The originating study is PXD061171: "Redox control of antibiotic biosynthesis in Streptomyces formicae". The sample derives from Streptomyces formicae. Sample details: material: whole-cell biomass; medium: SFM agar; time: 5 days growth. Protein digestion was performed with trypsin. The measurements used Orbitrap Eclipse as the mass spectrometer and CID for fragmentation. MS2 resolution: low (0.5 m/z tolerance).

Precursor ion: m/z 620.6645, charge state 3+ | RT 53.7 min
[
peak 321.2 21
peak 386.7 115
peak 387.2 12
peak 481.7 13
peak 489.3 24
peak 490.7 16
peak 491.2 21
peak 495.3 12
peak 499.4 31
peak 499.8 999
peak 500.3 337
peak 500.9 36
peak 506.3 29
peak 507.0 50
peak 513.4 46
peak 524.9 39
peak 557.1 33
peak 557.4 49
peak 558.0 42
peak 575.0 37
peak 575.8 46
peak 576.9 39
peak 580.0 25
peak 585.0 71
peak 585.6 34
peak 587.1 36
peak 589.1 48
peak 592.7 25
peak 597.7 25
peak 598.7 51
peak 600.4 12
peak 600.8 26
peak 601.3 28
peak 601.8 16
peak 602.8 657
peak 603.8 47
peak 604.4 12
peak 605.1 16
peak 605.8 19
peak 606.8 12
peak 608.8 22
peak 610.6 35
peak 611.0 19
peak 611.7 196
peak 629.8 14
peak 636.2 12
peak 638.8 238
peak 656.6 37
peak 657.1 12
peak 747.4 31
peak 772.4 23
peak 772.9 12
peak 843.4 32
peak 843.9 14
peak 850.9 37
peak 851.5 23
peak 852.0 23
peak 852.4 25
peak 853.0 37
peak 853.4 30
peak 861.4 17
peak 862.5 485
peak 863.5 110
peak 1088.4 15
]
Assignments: 386.7 [y7^2], 499.8 [y9^2 +PE], 557.4 [y10^2 +D], 489.3 [b2 +[TMTpro]-AL], 747.4 [b4 +EE], 862.5 [b5 +D], 843.4 [b13^2], 863.5 [b5+i]
Possible peptides:
* [TMTpro]-ALEEDPELRGEAAR [90%]
Modifications: a TMTpro tag on the N-terminus; Chemical formula: C72[13C]7H131N21[15N]2O28; Calculated mass: 1858.9709 Da; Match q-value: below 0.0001